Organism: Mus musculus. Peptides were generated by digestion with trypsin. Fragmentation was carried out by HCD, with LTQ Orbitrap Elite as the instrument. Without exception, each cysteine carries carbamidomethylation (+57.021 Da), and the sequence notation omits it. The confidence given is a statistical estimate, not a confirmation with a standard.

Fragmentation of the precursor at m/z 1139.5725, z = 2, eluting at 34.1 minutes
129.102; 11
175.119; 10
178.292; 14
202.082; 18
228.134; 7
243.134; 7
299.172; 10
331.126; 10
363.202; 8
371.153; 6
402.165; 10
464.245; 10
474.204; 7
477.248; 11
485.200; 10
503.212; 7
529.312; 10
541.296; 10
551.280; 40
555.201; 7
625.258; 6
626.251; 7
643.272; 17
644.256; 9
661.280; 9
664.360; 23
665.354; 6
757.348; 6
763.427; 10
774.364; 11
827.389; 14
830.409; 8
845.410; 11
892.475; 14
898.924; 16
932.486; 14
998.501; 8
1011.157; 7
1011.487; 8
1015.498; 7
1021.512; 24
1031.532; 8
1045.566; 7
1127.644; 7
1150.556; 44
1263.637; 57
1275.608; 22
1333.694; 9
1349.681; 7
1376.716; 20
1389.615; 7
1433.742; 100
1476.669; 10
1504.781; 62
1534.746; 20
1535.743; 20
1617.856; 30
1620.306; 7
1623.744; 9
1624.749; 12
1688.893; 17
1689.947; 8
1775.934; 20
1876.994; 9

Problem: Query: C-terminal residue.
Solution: Arginine, i.e. R.

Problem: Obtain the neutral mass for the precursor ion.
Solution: Mass (neutral) 2277.130 Da, computed as (m/z − 1.00728) × 2.

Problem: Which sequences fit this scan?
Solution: NSEATSALAGLLEEEVLSTTSR
Estimated confidence: almost certain, 99%

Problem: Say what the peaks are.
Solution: 175.12 y1, 202.08 b2, 243.13 LE internal, 331.13 b3, 363.20 y3, 402.17 b4, 464.25 y4, 485.20 b5-H2O, 503.21 b5, 551.28 y5, 643.27 b7-H2O, 644.26 b7-NH3, 661.28 b7, 664.36 y6, 757.35 b8-NH3, 763.43 y7, 774.36 b8, 827.39 b9-H2O, 845.41 b9, 892.48 y8, 1015.50 b11, 1021.51 y9, 1150.56 y10, 1263.64 y11, 1376.72 y12, 1433.74 y13, 1504.78 y14, 1617.86 y15, 1688.89 y16, 1775.93 y17, 1876.99 y18

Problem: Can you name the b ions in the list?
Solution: b2, b3, b4, b5, b7, b8, b9 and b11.

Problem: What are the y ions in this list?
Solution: y1, y3, y4, y5, y6, y7, y8, y9, y10, y11, y12, y13, y14, y15, y16, y17 and y18.

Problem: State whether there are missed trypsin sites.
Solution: None present.

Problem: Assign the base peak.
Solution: The peak at m/z 1433.742 is y13: the last 13 residues (GLLEEEVLSTTSR), charge 1+.